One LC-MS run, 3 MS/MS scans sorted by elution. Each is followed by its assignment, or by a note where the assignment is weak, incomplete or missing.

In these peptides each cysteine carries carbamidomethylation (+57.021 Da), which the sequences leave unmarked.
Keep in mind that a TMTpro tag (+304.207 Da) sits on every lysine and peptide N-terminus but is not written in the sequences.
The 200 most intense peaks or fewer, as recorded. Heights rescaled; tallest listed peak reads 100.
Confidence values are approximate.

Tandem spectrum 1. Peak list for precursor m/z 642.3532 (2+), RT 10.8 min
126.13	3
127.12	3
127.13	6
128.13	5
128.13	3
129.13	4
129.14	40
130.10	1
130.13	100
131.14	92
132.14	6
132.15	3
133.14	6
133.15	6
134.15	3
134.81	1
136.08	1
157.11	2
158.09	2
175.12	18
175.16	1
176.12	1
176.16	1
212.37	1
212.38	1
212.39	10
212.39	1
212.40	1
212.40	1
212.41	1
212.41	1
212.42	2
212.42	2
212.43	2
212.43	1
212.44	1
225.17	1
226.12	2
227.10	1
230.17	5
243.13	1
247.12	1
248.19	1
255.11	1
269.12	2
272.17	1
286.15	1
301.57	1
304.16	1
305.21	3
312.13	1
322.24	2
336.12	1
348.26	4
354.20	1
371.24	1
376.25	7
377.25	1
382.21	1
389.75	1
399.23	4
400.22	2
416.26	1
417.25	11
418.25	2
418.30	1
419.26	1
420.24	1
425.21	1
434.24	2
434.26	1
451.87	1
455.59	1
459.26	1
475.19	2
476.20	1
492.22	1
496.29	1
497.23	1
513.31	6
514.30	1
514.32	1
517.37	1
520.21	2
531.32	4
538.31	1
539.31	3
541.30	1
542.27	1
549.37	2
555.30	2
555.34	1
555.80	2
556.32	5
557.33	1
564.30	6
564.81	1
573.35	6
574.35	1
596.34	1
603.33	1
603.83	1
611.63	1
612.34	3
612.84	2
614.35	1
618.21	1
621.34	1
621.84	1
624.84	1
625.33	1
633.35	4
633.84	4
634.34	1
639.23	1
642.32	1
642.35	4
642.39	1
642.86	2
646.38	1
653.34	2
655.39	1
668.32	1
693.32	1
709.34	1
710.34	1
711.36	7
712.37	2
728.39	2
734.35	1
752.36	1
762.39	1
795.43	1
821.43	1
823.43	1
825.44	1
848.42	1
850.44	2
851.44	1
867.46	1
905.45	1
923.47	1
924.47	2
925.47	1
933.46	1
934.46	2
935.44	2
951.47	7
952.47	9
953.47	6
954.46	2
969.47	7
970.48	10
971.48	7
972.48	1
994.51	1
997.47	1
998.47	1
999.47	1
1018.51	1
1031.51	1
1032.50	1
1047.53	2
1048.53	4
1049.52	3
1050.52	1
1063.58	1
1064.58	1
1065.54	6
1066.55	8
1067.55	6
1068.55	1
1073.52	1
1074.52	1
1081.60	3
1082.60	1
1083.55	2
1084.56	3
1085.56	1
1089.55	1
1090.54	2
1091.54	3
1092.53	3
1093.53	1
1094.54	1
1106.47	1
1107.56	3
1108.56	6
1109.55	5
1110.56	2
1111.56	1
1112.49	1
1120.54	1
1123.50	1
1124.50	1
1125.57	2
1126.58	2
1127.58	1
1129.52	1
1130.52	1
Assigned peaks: tag reporter 126.13, tag reporter 127.12, tag reporter 127.13, tag reporter 128.13, tag reporter 128.13, tag reporter 129.13, tag reporter 129.14, tag reporter 130.13, tag reporter 131.14, tag reporter 132.14, tag reporter 132.15, tag reporter 133.14, tag reporter 133.15, tag reporter 134.15, imm Y 136.08, y1-18 157.11, y1-17 158.09, y1 175.12, y1 isotope 176.12, y2-18 286.15, y2 304.16, whole tag 305.21, internal YGD 336.12, a1 348.26, b1 376.25, b1 isotope 377.25, y3-18 399.23, y3-17 400.22, y3 417.25, y3 isotope 418.25, b5^2 434.24, internal YGDR 492.22, b2 539.31, b7^2 555.30, y4-18 555.34, b7^2 isotope 555.80, y4-17 556.32, y4-17 isotope 557.33, y4 573.35, y4 isotope 574.35, b3 596.34, parent-18^2 633.35, parent^2 642.35, parent^2 isotope 642.86, b4 711.36, b4 isotope 712.37, b5-17 850.44, b5-17 isotope 851.44, b5 867.46
Assignment: AYGDRIER
Estimated confidence: probable, 95%
Close rivals: -
Matched intensity: 59% | Neutral mass: 1282.692 Da

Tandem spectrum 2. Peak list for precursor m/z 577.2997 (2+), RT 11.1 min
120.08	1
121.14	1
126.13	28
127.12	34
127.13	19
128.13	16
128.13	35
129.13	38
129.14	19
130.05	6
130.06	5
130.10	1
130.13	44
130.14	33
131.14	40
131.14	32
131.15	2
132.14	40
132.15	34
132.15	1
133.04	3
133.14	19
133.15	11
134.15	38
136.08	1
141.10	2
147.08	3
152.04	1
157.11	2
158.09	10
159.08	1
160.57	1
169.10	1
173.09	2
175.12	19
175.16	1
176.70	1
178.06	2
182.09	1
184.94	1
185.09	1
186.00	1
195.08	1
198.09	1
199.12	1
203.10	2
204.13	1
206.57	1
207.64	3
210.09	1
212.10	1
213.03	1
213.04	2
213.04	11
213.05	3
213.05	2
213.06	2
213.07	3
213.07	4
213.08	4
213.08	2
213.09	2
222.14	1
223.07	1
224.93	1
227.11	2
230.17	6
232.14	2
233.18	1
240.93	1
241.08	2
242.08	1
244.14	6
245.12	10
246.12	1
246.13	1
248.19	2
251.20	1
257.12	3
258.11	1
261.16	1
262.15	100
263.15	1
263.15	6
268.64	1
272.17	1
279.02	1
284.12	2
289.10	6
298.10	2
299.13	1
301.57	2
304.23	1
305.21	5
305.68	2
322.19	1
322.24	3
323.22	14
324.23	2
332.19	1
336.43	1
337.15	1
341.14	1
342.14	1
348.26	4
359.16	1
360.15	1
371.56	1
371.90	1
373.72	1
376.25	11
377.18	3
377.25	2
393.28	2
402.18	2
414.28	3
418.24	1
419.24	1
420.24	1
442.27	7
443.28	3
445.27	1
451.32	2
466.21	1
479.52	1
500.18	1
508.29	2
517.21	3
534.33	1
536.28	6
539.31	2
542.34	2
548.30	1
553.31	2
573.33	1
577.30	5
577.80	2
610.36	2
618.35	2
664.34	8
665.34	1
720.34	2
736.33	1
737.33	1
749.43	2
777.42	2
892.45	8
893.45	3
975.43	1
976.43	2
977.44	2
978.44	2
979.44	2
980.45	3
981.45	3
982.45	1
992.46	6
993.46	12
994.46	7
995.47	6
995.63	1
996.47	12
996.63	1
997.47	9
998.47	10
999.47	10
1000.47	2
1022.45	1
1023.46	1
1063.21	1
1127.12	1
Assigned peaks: tag reporter 126.13, tag reporter 127.12, tag reporter 127.13, tag reporter 128.13, tag reporter 128.13, tag reporter 129.13, tag reporter 129.14, tag reporter 130.13, tag reporter 130.14, tag reporter 131.14, tag reporter 131.14, tag reporter 131.15, tag reporter 132.14, tag reporter 132.15, tag reporter 132.15, imm C(cam) 133.04, tag reporter 133.14, tag reporter 133.15, tag reporter 134.15, y1-18 157.11, y1-17 158.09, y1 175.12, y2-18 244.14, y2-17 245.12, y2-17 isotope 246.13, y2 262.15, y2 isotope 263.15, internal CQ 289.10, whole tag 305.21, a1 348.26, y3-17 360.15, b1 376.25, y3 377.18, b1 isotope 377.25, internal CQL 402.18, a2 508.29, internal CQLD 517.21, b2 536.28, parent^2 577.30, parent^2 isotope 577.80, b3 664.34, b3 isotope 665.34, a4 749.43, b4 777.42, b5 892.45, b5 isotope 893.45
Assignment: ACQLDSR
Estimated confidence: probable, 85%
Close rivals: -
Matched intensity: 71% | Neutral mass: 1152.585 Da

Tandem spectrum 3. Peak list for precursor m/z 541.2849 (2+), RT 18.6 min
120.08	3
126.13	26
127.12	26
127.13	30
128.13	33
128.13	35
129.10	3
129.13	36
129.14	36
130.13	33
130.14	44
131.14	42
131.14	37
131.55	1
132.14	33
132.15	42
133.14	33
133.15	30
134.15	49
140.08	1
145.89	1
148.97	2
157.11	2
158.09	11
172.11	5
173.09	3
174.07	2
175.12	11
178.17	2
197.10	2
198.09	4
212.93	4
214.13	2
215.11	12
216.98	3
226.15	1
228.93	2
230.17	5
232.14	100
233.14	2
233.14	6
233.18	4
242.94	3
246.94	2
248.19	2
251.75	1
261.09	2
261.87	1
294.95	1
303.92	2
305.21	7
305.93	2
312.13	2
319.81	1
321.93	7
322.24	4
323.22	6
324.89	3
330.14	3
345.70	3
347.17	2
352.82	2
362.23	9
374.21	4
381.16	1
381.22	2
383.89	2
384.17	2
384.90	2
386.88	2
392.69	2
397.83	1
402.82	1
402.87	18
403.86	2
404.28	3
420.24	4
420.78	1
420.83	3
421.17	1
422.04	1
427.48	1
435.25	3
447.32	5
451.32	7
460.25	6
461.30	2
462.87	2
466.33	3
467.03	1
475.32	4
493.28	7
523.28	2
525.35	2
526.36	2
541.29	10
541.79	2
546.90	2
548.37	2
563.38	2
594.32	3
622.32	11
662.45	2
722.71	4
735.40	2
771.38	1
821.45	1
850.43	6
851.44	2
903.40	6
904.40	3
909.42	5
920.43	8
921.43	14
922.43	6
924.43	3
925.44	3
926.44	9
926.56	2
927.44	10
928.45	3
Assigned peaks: nothing assigned
Assignment: unknown
Neutral mass: 1080.555 Da

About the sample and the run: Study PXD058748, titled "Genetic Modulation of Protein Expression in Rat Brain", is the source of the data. The sample was taken from Rattus norvegicus. Cleavage enzyme: trypsin. The fragmentation method was HCD, and the measurements were made on Orbitrap Fusion.